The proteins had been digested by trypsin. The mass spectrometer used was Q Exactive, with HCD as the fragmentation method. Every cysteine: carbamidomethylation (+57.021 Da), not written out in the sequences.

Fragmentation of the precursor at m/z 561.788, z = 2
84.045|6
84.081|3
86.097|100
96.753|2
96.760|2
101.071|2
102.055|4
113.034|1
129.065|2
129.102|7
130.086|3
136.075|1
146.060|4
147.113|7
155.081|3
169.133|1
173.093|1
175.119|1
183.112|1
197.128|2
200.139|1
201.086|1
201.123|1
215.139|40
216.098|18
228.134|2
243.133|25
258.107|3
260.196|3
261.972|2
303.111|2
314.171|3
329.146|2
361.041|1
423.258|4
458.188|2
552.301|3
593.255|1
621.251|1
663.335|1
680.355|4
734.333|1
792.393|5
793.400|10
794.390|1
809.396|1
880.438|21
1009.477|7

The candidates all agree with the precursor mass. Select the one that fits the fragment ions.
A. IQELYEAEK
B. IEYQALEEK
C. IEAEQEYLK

C
b and y ions matched in the spectrum: 2 for A, 4 for B and 10 for C.

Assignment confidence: firm, 99%
Assigned peaks:
84.05  imm E-H2O
84.08  imm K-NH3
86.10  imm L/I
101.07  imm Q
102.06  imm E
129.10  y1-H2O
130.09  y1-NH3
136.08  imm Y
147.11  y1
173.09  internal EA-CO
201.09  internal EA
215.14  a2
243.13  b2
258.11  internal EQ
260.20  y2
314.17  b3
329.15  internal AEQ
423.26  y3
458.19  internal EAEQ
552.30  y4
663.34  y5-NH3
680.36  y5
809.40  y6
880.44  y7
1009.48  y8